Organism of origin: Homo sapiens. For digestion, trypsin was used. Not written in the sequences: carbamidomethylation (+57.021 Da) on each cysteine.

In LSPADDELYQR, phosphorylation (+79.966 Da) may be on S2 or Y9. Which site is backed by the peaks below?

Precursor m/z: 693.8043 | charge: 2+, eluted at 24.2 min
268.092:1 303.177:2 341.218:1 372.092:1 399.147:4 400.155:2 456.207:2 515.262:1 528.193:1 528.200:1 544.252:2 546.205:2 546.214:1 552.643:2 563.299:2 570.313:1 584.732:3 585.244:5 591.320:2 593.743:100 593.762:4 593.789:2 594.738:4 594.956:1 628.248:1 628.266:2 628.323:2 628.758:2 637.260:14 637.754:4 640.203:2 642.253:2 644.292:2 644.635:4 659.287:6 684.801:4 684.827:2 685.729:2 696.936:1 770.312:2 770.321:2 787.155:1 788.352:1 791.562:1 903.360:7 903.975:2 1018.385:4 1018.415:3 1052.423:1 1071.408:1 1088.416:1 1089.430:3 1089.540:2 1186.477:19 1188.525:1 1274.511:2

It is Y9, and not S2, that fits y9 2+ at 593.743, y4 at 659.287 and y9 at 1186.477. With the modification at Y9, the peptide reads LSPADDELY[Phospho]QR.

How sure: 99%
Peaks accounted for:
| m/z | ion |
|---|---|
| 303.177 | y2 |
| 372.092 | internal Y[Phospho]Q |
| 528.193 | y3-H2O |
| 546.205 | y3 |
| 584.732 | y9-H2O 2+ |
| 593.743 | y9 2+ |
| 628.248 | y10-H2O 2+ |
| 637.260 | y10 2+ |
| 642.253 | y4-NH3 |
| 659.287 | y4 |
| 684.801 | prec-H2O 2+ |
| 770.321 | y5-H2O |
| 903.360 | y6 |
| 1018.385 | y7 |
| 1071.408 | y8-H2O |
| 1089.430 | y8 |
| 1186.477 | y9 |